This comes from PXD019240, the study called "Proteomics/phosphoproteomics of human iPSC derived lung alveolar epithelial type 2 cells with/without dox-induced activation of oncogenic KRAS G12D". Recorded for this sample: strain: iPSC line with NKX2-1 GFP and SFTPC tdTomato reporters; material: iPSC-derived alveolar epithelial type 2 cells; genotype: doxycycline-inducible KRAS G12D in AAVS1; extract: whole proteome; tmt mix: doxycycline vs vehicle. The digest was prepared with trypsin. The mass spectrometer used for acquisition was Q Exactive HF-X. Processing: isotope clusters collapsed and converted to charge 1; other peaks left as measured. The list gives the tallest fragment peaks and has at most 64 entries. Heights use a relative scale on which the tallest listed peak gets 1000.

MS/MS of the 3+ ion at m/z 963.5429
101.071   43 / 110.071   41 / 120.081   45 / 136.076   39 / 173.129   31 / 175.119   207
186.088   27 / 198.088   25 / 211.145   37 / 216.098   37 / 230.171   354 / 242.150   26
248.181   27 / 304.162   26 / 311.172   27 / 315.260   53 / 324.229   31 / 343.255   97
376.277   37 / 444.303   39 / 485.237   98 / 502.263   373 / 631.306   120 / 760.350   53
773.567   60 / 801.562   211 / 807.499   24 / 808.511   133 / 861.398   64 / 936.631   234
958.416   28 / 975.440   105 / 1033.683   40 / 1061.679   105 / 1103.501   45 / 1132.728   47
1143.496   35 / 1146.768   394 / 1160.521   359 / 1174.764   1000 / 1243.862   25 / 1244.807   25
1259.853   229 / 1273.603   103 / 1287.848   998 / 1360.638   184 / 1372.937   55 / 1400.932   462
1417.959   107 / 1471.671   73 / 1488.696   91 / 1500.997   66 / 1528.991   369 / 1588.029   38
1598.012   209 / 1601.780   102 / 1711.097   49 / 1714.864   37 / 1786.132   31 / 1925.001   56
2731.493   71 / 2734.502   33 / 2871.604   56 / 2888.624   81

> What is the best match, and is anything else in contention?
(tmt)-LTK(tmt)YPLLLQSIGQNTEEPTER (prob. 99%)

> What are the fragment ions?
  175.119 y_1 +R
  304.162 y_2 +E
  502.263 y_4 +PT
  631.306 y_5 +E
  760.350 y_6 +E
  861.398 y_7 +T
  975.440 y_8 +N
  1103.501 y_9 +Q
  1160.521 y_10 +G
  1273.603 y_11 +I
  1360.638 y_12 +S
  1488.696 y_13 +Q
  1601.780 y_14 +L
  1714.864 y_15 +L
  1925.001 y_17 +PL
  343.255 b_1 +(tmt)-L
  444.303 b_2 +T
  801.562 b_3 +K(tmt)
  1061.679 b_5 +YP
  1174.764 b_6 +L
  1287.848 b_7 +L
  1400.932 b_8 +L
  1528.991 b_9 +Q
  808.511 b_10^2+ +S
  1786.132 b_12 +IG
  485.237 y_4-NH3
  958.416 y_8-NH3
  1143.496 y_10-NH3
  1471.671 y_13-NH3
  1598.012 b_10-H2O
  1711.097 b_11-H2O
  315.260 a_1
  773.567 a_3
  1033.683 a_5
  1146.768 a_6
  1259.853 a_7
  1372.937 a_8
  1500.997 a_9
  2888.624 p
  186.088 int GQ
  198.088 int QS-H2O
  211.145 int PL
  216.098 int QS
  242.150 int LQ
  324.229 int PLL
  101.071 imm(Q)
  136.076 imm(Y)
  230.171 intact tag